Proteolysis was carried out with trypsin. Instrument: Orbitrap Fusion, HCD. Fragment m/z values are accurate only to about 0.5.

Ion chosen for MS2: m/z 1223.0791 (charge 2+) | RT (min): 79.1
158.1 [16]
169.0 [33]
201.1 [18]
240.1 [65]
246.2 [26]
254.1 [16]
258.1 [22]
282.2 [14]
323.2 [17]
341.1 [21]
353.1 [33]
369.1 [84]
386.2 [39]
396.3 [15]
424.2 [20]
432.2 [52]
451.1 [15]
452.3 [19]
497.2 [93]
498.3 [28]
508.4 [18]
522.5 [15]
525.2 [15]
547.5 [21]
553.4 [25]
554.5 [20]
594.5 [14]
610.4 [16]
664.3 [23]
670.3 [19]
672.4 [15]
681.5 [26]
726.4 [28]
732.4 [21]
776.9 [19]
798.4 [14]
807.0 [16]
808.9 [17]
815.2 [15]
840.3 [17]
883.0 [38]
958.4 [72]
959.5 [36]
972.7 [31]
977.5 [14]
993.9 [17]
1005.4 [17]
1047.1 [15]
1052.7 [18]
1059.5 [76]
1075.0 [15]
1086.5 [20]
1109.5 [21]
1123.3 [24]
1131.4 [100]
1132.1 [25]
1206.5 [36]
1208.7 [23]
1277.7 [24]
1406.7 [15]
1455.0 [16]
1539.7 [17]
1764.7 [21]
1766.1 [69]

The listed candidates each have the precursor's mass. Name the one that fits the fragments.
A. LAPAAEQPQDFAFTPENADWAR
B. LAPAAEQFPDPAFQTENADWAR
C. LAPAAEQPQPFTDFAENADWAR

LAPAAEQPQDFAFTPENADWAR, candidate A.

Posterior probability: 99%
Peak assignments: 158.1 is y1-NH3; 246.2 is y2; 254.1 is a3; 282.2 is b3; 353.1 is b4; 396.3 is a5; 424.2 is b5; 432.2 is y3; 547.5 is y4; 553.4 is b6; 664.3 is b7-NH3; 681.5 is b7; 732.4 is y6; 883.0 is y15++; 958.4 is y8; 959.5 is y8 13C; 1047.1 is y18++; 1059.5 is y9; 1131.4 is y20++; 1206.5 is y10; 1277.7 is y11; 1406.7 is y12-H2O; 1539.7 is y13